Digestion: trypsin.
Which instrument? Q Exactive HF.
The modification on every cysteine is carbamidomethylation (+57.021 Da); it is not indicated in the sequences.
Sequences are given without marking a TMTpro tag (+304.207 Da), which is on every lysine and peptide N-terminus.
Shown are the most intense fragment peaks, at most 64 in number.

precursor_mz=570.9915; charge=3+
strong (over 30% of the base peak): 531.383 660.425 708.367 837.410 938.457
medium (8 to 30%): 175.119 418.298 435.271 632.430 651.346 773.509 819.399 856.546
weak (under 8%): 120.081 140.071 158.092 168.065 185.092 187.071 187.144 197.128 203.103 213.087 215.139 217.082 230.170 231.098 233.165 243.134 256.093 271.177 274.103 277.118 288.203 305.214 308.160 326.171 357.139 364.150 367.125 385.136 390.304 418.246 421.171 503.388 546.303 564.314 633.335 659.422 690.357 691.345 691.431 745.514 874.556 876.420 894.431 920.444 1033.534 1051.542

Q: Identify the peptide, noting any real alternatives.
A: LLEITEGSEFLR, probability 99%

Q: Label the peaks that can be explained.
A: 120.08 [F immonium] | 158.09 [y(1)-NH3] | 175.12 [y(1)] | 187.07 [int EG] | 187.14 [int IT-CO] | 197.13 [int IT-H2O] | 203.10 [int TE-CO] | 213.09 [int TE-H2O] | 215.14 [int IT] | 217.08 [int SE] | 231.10 [int TE] | 243.13 [int LE] | 256.09 [int EGS-H2O] | 271.18 [y(2)-NH3] | 274.10 [int EGS] | 277.12 [int EF] | 288.20 [y(2)] | 305.21 [cleaved tag] | 364.15 [int SEF] | 390.30 [a(1)] | 418.25 [y(3)-NH3] | 418.30 [b(1)] | 421.17 [int GSEF] | 435.27 [y(3)] | 503.39 [a(2)] | 531.38 [b(2)] | 546.30 [y(4)-H2O] | 564.31 [y(4)] | 632.43 [a(3)] | 633.34 [y(5)-H2O] | 651.35 [y(5)] | 660.43 [b(3)] | 690.36 [y(6)-H2O] | 691.35 [y(6)-NH3] | 708.37 [y(6)] | 745.51 [a(4)] | 773.51 [b(4)] | 819.40 [y(7)-H2O] | 837.41 [y(7)] | 856.55 [b(5)-H2O] | 874.56 [b(5)] | 920.44 [y(8)-H2O] | 938.46 [y(8)] | 1033.53 [y(9)-H2O] | 1051.54 [y(9)]

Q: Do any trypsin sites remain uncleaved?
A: None present.

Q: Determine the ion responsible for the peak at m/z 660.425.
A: The peak at m/z 660.425 is assigned to b(3), which represents the first 3 residues (LLE), charge 1+.